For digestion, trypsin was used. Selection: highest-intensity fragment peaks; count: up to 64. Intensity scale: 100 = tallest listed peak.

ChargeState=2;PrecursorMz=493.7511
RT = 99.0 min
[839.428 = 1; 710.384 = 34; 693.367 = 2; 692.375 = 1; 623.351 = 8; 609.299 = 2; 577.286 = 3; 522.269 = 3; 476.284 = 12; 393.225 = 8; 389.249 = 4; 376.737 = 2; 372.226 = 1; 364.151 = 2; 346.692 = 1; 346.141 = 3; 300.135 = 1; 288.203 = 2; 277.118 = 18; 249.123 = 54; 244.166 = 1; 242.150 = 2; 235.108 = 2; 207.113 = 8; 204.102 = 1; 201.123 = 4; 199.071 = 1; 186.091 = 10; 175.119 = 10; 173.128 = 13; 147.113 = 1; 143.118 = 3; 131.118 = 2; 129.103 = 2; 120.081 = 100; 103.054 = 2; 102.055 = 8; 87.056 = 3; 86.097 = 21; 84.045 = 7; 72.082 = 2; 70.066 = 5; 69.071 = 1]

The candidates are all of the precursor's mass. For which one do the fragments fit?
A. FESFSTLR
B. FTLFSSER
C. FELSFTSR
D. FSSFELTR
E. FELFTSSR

The answer is A, FESFSTLR. Counting the matched b and y ions gives 9 for A, 3 for B, 4 for C, 4 for D and 4 for E.

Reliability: 99%
Explained peaks: imm(F) (120.081); a2+ (249.123); y6+ (710.384); imm(L/I) (86.097); b2+ (277.118); y4+ (476.284); y1+ (175.119); y5+ (623.351); imm(E) (102.055); internal SF-CO (207.113); imm(E-H2O) (84.045); y3+ (389.249); b3-H2O+ (346.141); internal SF (235.108); b3+ (364.151); y2+ (288.203); y6-H2O++ (346.692); y6-H2O+ (692.375); y3-NH3+ (372.226); y7+ (839.428)